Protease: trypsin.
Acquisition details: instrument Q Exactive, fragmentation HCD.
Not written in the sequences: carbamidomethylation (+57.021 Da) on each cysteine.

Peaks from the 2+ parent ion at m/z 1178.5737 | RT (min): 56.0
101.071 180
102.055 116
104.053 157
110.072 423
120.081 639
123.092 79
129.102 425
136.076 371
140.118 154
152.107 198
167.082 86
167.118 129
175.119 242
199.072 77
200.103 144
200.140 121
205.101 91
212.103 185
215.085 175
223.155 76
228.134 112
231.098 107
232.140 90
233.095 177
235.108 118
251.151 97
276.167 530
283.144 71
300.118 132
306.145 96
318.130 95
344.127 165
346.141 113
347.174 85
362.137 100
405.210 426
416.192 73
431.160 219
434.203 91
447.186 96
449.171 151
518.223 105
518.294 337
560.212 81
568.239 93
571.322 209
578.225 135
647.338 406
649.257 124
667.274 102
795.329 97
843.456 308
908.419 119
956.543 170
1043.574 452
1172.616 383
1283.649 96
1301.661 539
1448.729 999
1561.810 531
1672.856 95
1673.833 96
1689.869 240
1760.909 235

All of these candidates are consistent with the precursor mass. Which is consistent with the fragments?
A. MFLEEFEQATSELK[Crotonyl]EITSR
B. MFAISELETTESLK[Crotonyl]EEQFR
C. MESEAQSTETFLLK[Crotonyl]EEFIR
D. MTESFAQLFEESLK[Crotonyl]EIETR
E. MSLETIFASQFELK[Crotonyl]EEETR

Pick D, MTESFAQLFEESLK[Crotonyl]EIETR.

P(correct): 90%
Fragment annotation: 175.12 is y1 | 276.17 is y2 | 405.21 is y3 | 518.29 is y4 | 647.34 is y5 | 843.46 is y6 | 956.54 is y7 | 1043.57 is y8 | 1172.62 is y9 | 1301.66 is y10 | 1448.73 is y11 | 1561.81 is y12 | 1689.87 is y13 | 1760.91 is y14 | 233.10 is b2 | 362.14 is b3 | 449.17 is b4 | 667.27 is b6 | 795.33 is b7 | 908.42 is b8 | 1283.65 is y10-H2O | 1672.86 is y13-NH3 | 215.09 is b2-H2O | 344.13 is b3-H2O | 431.16 is b4-H2O | 578.23 is b5-H2O | 205.10 is a2 | 200.10 is internal-AQ | 231.10 is internal-TE | 235.11 is internal-SF | 300.12 is internal-TES-H2O | 306.15 is internal-SFA | 318.13 is internal-TES | 347.17 is internal-FAQ | 434.20 is internal-SFAQ | 101.07 is imm(Q) | 102.06 is imm(E) | 104.05 is imm(M) | 120.08 is imm(F)